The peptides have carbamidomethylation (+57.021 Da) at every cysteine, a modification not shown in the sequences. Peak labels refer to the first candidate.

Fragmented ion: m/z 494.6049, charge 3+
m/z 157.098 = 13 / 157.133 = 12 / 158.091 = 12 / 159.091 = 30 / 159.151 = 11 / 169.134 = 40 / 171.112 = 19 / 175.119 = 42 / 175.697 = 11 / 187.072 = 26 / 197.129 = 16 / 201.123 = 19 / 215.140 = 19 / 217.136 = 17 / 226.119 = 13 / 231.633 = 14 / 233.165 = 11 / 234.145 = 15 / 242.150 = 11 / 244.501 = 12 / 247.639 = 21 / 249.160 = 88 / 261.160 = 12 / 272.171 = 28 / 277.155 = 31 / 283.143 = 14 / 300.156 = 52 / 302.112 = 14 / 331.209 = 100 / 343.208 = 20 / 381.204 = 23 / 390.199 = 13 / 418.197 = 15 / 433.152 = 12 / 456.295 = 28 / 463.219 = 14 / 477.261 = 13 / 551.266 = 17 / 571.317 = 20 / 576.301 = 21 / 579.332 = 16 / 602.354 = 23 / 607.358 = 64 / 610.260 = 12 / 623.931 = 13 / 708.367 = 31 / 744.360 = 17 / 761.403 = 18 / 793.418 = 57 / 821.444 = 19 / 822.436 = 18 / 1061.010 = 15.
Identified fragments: 175.119 [y1 +R]; 331.209 [y3 +GV]; 247.639 [y4(2+) +Y]; 607.358 [y5 +I]; 793.418 [y7 +GE]; 277.155 [b2 +YI]; 576.301 [b5 +LGE]; 158.091 [y1-NH3]; 249.160 [a2]; 300.156 [internal LGE]; 463.219 [internal GEIY]
Top hit: YILGELGEIYGVR (99%)
Modified residues: none; Error: +0.2 ppm; Matched intensity: 41%; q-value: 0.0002; Organism: Aquifex aeolicus; Precursor neutral mass: 1480.793 Da; Order taken from the database: Y1-I2, L3-E5, G7-E8, G11-V12

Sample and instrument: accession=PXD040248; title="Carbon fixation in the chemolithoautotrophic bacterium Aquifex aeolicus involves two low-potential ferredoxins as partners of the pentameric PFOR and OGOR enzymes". In terms of species, the sample is from Aquifex aeolicus. Recorded for this sample: strain: VF5; material: cells; medium: SME mineral medium with thiosulfate under H2/CO2; time: late exponential phase; extract: total protein extract (5% SDS), S-Trap digestion. Proteins were subjected to digestion with trypsin. Acquisition: HCD on Q Exactive.